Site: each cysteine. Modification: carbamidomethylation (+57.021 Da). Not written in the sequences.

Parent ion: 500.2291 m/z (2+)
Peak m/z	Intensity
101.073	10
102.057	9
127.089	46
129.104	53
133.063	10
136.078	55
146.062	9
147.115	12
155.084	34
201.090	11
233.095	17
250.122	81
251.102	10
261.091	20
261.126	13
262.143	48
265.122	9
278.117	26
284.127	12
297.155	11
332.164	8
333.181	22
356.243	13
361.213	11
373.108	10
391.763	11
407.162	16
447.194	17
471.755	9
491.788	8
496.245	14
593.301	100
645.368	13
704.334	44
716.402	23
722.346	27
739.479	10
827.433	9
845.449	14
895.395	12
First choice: NYEPYADK
Probability: 0.90
Calculated monoisotopic mass: 998.4345 Da
Precursor mass error: +9.1 ppm
Share of listed intensity explained: 65%
Source protein: ATP synthase gamma chain (atpG, A0A1D2LG36)
Location: 41-48
Species: Brochothrix thermosphacta
Observed mass: 998.444 Da
Fragment annotation:
y5: 593.30
a2: 250.12
imm(Y): 136.08
y1-18: 129.10
y2: 262.14
y6-18: 704.33
y6: 722.35
b2: 278.12
y3: 333.18
b2-17: 261.09
internal PYAD: 447.19
b3: 407.16
y4: 496.25
internal PY: 261.13
y1: 147.12
y5^2+: 297.16
imm(E): 102.06
internal PYA: 332.16

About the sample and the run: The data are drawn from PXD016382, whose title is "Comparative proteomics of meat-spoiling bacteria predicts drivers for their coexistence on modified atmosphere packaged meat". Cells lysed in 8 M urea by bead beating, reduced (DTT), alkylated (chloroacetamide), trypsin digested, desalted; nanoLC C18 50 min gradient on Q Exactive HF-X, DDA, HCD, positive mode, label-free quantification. Experimental condition: material: bacterial cells; medium: meat simulation medium; time: exponential growth phase. Cleaved with trypsin. Note that the data were acquired on Q Exactive HF-X with HCD fragmentation.